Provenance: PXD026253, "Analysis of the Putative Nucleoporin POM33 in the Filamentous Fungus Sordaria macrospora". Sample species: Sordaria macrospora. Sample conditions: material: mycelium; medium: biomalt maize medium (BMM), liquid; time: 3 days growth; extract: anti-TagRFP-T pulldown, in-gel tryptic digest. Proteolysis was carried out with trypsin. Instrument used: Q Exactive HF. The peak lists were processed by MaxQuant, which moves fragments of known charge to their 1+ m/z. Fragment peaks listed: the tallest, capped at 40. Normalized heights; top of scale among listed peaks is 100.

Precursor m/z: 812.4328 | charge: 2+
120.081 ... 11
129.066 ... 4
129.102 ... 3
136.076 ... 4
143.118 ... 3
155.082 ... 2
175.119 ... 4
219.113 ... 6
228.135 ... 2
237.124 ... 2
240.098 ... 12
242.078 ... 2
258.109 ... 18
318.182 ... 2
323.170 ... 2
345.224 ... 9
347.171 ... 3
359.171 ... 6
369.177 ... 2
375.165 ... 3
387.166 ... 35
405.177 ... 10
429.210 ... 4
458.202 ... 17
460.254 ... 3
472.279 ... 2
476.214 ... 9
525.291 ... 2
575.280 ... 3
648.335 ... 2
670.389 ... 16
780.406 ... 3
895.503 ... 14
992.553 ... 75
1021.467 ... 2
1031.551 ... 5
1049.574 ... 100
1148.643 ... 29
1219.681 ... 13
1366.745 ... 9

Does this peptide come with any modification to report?
No, there is none to report.

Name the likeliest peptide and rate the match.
{"EQFAVGPPQPIDAVR": "almost certain"}

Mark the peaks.
ion	m/z
y10	1049.574
y9	992.553
b3-H2O	387.166
y11	1148.643
b2	258.109
b4-H2O	458.202
y6	670.389
y8	895.503
y12	1219.681
b2-H2O	240.098
immonium F	120.081
b3	405.177
y13	1366.745
y3	345.224
b4	476.214
internal-FA	219.113
y1	175.119
b5	575.280
y4	460.254
internal-QFA	347.171
internal-PPQPID	648.335
internal-AVG	228.135
internal-GP	155.082
internal-PPQ	323.170
internal-FAV	318.182
y10++	525.291

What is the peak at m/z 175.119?
The annotation at m/z 175.119 is y1, which stands for the last residue (R), charge 1+.